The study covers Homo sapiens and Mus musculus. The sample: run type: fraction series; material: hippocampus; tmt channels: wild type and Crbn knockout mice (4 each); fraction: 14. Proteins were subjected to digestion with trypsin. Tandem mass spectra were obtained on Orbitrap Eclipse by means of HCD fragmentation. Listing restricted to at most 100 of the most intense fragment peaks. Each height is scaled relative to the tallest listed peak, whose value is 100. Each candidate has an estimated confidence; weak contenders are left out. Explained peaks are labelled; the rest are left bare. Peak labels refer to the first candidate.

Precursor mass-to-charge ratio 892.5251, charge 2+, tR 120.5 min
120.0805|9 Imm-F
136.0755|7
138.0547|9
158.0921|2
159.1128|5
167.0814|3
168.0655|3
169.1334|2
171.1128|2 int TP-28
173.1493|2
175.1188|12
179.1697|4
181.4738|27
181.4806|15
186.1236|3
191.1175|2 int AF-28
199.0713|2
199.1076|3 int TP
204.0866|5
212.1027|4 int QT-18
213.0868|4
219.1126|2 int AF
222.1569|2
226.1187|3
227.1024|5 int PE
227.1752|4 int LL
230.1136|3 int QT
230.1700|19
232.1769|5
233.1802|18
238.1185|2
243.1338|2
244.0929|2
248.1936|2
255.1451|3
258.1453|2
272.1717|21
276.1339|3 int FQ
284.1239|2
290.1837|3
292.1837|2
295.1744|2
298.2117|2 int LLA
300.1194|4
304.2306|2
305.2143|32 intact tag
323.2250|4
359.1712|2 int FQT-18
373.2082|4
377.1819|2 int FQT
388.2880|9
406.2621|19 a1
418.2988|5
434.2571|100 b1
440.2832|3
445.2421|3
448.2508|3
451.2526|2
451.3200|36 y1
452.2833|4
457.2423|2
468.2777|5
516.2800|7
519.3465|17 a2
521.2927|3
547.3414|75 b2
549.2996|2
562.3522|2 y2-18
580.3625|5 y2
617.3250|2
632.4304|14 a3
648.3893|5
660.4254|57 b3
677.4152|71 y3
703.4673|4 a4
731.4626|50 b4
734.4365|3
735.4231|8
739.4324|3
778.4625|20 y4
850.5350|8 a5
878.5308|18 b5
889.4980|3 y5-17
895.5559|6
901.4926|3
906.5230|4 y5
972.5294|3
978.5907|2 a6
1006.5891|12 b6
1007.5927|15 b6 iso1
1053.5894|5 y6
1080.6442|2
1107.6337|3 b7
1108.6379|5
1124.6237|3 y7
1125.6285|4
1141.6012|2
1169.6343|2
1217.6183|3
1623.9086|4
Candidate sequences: {"(+304.21)-ELLAFQTPEK(+304.21)": 0.99}
PTMs: a TMTpro tag on the N-terminus and a TMTpro tag on K10
Chemical formula: C70[13C]14H136N14[15N]4O23
Error: -1.1 ppm
Intensity explained: 67%
Backbone bonds with an ion: 9 of 9
Taxon: Mus musculus
Measured neutral mass: 1783.036 Da
Order not fixed by the main ion series: none